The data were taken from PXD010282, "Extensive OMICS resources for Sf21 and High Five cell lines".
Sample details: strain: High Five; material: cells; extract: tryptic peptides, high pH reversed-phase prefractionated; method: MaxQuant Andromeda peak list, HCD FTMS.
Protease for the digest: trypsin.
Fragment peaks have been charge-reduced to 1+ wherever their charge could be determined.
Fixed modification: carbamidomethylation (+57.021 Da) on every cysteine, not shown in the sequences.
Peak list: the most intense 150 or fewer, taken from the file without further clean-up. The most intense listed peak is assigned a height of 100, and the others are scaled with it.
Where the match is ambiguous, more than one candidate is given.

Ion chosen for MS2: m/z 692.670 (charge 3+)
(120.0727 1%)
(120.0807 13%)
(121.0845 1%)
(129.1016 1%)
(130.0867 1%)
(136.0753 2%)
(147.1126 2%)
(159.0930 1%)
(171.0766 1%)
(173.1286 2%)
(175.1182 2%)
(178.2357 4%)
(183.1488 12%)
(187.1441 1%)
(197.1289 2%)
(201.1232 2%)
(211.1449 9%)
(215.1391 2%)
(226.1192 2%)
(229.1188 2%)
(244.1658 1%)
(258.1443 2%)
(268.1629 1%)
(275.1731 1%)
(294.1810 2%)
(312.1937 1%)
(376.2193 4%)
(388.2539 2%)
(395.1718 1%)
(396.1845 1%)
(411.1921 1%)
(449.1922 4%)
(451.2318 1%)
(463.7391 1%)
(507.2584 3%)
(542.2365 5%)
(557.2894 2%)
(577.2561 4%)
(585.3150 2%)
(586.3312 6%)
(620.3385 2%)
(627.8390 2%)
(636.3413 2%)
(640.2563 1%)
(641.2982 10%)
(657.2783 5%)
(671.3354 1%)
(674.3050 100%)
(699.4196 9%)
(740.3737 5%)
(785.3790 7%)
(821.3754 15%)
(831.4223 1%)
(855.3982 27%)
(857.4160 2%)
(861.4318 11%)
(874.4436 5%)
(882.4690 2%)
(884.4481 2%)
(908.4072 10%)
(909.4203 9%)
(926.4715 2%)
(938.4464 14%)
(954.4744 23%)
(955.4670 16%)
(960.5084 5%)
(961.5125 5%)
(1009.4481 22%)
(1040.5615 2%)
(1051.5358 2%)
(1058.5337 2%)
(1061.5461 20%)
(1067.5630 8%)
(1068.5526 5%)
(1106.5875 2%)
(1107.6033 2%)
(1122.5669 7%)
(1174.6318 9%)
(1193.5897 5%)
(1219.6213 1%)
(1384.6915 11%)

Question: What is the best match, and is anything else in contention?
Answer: FGAEHVVDVLTSFPQCNR
Conf.: near certain, 99%

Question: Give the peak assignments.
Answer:
175.1182: y1
449.1922: y3
577.2561: y4
674.3050: y5
821.3754: y6
411.1921: y6++
908.4072: y7
1009.4481: y8
542.2365: b5
641.2982: b6
740.3737: b7
855.3982: b8
954.4744: b9
1067.5630: b10
657.2783: y5-NH3
1384.6915: b13-H2O
926.4715: a9
187.1441: int. LT-CO
197.1289: int. LT-H2O
215.1391: int. LT
226.1192: int. PQ
451.2318: int. HVVD
120.0807: imm(F)
121.0845: imm(F) iso1

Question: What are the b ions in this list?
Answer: b5, b6, b7, b8, b9 and b10.

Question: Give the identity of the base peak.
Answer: Ion: y5. m/z: 674.3050. Corresponds to the last 5 residues (PQCNR), charge 1+.